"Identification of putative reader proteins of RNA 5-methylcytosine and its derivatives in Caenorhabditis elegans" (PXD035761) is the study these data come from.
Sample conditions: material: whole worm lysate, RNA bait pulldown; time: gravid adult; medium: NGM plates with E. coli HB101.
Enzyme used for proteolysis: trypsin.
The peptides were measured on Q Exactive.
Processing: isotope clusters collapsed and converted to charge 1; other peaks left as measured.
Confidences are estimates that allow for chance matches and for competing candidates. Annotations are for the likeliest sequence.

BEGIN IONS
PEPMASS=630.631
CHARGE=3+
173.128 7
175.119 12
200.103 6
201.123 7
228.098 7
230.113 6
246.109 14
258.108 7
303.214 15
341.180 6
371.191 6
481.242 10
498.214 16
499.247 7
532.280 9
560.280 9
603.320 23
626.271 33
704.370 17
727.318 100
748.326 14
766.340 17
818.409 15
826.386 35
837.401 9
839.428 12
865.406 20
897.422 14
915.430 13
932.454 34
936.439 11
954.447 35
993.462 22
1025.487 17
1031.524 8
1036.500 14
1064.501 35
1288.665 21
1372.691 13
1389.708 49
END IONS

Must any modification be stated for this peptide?
Yes: carbamidomethylation on C14.

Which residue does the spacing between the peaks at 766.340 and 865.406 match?
A difference of 99.066 is observed; it matches valine (V), residue mass 99.068.

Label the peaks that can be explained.
y1 175.119; y3 498.214; y4 626.271; y5 727.318; y6 826.386; y7 897.422; y8 954.447; y9 1025.487; b6 766.340; b7 865.406; b8 936.439; b9 993.462; b10 1064.501; b6-H2O 748.326; a10 1036.500; int(TV-CO) 173.128; int(AGA) 200.103; int(TV) 201.123; int(TQ) 230.113

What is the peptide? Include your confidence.
EYRDTTVAGAVTQC(+57.02)YR (0.99)

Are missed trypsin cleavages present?
Cleavage was missed after R3, for a total of 1.

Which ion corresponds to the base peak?
The peak at m/z 727.318 comes from y5, that is, the last 5 residues (TQCYR), charge 1+.

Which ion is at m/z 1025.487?
Ion: y9. m/z: 1025.487. Corresponds to the last 9 residues (AGAVTQCYR), charge 1+.

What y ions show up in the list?
y1, y3, y4, y5, y6, y7, y8 and y9.